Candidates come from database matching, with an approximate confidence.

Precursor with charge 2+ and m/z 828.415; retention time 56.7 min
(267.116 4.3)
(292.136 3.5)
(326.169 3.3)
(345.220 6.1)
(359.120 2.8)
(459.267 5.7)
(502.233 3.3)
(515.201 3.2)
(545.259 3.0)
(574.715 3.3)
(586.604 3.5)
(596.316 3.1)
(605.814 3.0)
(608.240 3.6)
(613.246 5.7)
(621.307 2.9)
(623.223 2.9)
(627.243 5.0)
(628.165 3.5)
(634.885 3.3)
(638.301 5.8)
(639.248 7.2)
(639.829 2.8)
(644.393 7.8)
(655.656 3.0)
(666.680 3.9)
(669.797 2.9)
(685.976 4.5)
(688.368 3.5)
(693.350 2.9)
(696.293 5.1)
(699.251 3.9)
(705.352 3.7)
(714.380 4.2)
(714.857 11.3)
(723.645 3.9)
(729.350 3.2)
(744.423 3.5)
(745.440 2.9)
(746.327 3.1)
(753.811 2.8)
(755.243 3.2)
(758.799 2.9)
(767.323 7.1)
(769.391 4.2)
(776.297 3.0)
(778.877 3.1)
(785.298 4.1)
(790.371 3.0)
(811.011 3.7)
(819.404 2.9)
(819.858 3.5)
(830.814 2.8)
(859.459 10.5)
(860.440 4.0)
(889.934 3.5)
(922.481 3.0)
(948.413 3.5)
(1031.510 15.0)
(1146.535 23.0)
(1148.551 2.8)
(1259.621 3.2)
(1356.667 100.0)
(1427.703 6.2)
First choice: VEAPIDGDDTALNGIR
Chance of being right: 0.99
PTMs: none
Chemical formula: C69H114N20O27
Explained intensity: 51%
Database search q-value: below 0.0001
Measured neutral mass: 1654.815 Da
Marked peaks: 1356.667 = y13, 1146.535 = y11, 1031.510 = y10, 859.459 = y8, 1427.703 = y14, 345.220 = y3, 459.267 = y4, 613.246 = PIDGDD internal, 705.352 = y14-18^2, 744.423 = y7, 326.169 = PID internal, 1259.621 = y12, 778.877 = y15^2, 621.307 = y12-18^2, 819.404 = p-18^2

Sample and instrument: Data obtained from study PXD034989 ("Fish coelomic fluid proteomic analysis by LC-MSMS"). The digesting enzyme was trypsin. Mass spectrometer: timsTOF Pro.